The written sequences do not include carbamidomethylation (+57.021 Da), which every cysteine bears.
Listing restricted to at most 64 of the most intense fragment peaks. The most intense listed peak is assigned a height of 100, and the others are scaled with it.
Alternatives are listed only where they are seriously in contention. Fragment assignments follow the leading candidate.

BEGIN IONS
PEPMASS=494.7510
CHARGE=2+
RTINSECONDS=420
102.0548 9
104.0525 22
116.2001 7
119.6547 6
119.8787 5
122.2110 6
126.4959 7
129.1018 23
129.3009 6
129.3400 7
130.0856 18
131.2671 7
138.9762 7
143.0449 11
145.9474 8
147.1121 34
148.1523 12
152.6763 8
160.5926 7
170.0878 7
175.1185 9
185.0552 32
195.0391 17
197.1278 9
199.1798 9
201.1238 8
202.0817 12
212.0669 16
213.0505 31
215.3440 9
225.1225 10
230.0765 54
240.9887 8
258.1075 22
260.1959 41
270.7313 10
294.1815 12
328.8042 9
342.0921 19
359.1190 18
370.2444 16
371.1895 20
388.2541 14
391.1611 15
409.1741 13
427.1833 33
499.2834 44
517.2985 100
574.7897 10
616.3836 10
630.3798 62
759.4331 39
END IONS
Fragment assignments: 147.1121 y1 +K; 260.1959 y2 +L; 388.2541 y3 +Q; 517.2985 y4 +E; 630.3798 y5 +I; 230.0765 b2 +DN; 359.1190 b3 +E; 129.1018 y1-H2O; 130.0856 y1-NH3; 370.2444 y3-H2O; 499.2834 y4-H2O; 212.0669 b2-H2O; 213.0505 b2-NH3; 342.0921 b3-NH3; 202.0817 a2; 258.1075 internal EQ; 371.1895 internal IEQ; 102.0548 immonium E
Putative peptide: DNEIEQLK [99%]
Formula: C41H69N11O17; Monoisotopic mass: 987.4873 Da; Precursor mass error: +0.2 ppm; Matched intensity: 58%; Backbone bonds with an ion: 6 of 7; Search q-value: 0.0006; Measured neutral mass: 987.487 Da; Order not fixed by the main ion series: D1-N2

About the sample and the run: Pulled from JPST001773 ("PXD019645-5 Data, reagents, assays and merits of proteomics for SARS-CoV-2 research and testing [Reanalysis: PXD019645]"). Proteolysis was carried out with trypsin. Which instrument? Orbitrap Fusion Lumos.